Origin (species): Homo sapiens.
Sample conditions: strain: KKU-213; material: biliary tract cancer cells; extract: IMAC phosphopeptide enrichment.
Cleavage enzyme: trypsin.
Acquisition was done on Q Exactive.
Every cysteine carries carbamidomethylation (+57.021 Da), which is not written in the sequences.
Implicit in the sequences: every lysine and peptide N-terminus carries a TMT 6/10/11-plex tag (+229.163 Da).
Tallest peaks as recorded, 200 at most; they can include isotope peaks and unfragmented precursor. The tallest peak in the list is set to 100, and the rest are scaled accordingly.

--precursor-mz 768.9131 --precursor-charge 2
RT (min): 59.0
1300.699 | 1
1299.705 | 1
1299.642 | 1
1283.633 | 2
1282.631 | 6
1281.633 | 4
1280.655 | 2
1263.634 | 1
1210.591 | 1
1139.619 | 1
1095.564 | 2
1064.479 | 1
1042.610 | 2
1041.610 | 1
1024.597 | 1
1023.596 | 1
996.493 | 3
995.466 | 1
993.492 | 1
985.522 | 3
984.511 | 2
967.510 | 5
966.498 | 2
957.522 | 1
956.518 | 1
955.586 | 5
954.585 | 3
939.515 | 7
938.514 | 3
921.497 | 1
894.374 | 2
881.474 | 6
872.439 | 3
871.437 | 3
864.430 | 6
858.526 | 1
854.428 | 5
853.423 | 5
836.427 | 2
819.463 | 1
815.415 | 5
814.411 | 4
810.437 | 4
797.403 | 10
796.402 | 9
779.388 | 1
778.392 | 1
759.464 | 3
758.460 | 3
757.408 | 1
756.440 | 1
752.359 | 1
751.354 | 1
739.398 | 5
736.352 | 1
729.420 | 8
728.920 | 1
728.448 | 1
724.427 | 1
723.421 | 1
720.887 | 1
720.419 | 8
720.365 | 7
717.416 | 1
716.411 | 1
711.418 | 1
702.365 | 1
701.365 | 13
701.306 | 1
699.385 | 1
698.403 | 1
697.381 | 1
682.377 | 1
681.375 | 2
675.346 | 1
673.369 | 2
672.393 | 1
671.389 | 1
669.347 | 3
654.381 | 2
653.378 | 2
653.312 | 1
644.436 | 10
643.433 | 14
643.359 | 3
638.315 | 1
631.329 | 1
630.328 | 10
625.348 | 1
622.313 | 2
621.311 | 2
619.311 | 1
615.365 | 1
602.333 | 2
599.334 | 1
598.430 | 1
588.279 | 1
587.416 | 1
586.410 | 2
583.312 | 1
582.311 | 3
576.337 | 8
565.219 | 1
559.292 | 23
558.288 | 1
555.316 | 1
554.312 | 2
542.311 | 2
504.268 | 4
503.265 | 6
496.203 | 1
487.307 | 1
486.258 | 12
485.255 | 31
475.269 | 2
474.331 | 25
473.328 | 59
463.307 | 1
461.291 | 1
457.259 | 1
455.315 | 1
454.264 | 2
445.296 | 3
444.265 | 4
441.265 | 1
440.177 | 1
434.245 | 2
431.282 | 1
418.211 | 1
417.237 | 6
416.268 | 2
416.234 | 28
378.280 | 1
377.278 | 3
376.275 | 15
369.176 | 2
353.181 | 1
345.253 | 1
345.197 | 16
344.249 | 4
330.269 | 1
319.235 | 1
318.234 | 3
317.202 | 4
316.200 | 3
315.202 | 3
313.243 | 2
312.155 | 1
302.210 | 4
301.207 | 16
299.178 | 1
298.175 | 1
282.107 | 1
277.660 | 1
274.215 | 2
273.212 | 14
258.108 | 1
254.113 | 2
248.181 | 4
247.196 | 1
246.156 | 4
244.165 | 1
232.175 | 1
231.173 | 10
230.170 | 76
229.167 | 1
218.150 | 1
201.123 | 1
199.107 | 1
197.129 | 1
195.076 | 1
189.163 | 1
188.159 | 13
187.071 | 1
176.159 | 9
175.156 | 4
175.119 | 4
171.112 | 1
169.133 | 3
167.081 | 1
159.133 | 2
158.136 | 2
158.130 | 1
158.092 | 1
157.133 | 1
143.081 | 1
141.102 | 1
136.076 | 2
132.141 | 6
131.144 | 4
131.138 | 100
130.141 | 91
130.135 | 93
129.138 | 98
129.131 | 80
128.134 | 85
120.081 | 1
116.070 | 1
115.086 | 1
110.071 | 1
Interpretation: ADS(ph)PVNGLPK at M+1, 0.90
Modified residues: phosphorylation on S3; Calculated monoisotopic mass: 1534.8162 Da; Explained intensity: 68%; Backbone bonds with an ion: 6 of 9; Neutral mass: 1535.812 Da (M+1 peak); Residues the ladder does not order: S3-N6
Marked peaks: y1 at 376.275 | y2 at 473.328 | y3 at 586.410 | y4 at 643.433 | b1 at 301.207 | b2 at 416.234 | y2-18 at 455.315 | b3-98 at 485.255 | b3-18 at 565.219 | b4-98 at 582.311 | b5-98 at 681.375 | a1 at 273.212 | tag ion at 230.170 | reporter ion at 128.134 | reporter ion at 129.131 | reporter ion at 129.138 | reporter ion at 130.135 | reporter ion at 130.141 | reporter ion at 131.138 | reporter ion at 131.144 | reporter ion 13C at 132.141 | tag ion 13C at 231.173 | tag ion 13C2 at 232.175 | a1 13C at 274.215 | b1 13C at 302.210 | y1 13C at 377.278 | y1 13C2 at 378.280 | b2 13C at 417.237 | y2 13C at 474.331 | b3-98 13C at 486.258 | b4-98 13C at 583.312 | y3 13C at 587.416 | y4 13C at 644.436 | b5-98 13C at 682.377